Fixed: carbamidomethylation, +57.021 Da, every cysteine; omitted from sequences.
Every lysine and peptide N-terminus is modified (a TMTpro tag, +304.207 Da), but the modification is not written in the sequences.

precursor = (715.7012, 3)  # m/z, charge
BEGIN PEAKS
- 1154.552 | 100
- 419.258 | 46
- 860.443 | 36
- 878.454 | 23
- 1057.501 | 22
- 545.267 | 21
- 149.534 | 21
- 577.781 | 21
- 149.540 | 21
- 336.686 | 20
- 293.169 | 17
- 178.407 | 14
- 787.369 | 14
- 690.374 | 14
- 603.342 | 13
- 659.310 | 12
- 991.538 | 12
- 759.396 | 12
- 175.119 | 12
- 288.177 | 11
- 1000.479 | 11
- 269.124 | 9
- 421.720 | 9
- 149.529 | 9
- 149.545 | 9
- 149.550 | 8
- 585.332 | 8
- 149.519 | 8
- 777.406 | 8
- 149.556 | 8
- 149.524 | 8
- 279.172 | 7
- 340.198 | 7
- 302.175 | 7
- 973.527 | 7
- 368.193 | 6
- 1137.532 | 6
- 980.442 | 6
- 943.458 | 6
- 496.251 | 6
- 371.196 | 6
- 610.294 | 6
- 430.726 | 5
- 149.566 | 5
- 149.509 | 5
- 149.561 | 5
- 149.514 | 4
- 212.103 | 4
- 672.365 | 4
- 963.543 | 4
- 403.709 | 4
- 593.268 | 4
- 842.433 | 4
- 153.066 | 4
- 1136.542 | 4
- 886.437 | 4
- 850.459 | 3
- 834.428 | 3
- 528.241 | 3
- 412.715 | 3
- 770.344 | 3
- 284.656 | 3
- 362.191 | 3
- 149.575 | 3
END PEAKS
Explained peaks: {"175.119": "y1", "212.103": "internal-NP", "269.124": "internal-PGGG", "368.193": "internal-PGGGV", "419.258": "b1", "496.251": "internal-PGGGVQ", "528.241": "y5-NH3", "545.267": "y5", "577.781": "y12^2", "585.332": "b3-H2O", "603.342": "b3", "659.310": "y6", "672.365": "b4-H2O", "690.374": "b4", "759.396": "b5-H2O", "770.344": "y7-NH3", "777.406": "b5", "787.369": "y7", "850.459": "a6", "860.443": "b6-H2O", "878.454": "b6", "886.437": "y8", "943.458": "y9", "963.543": "a7", "973.527": "b7-H2O", "991.538": "b7", "1000.479": "y10", "1057.501": "y11", "1136.542": "y12-H2O", "1137.532": "y12-NH3", "1154.552": "y12"}
Suggested sequence: NPSSSTLPGGGVQNPSADR (confidence 0.99)
PTMs: only the fixed ones
Molecular formula: C82[13C]7H146N26[15N]2O33
Error: +1.6 ppm
Explained intensity: 64%
Bond coverage: 14 of 18
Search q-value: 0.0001
Protein match: ADP-ribosylation factor-binding protein GGA2 (GGA2, Q9UJY4)
Position in protein: 398-416
Taxon: Homo sapiens
Measured neutral mass: 2144.082 Da

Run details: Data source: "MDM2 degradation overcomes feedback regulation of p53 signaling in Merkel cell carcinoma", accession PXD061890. Source organism: Homo sapiens. The enzyme used for digestion was trypsin. Acquired on Orbitrap Fusion Lumos with HCD.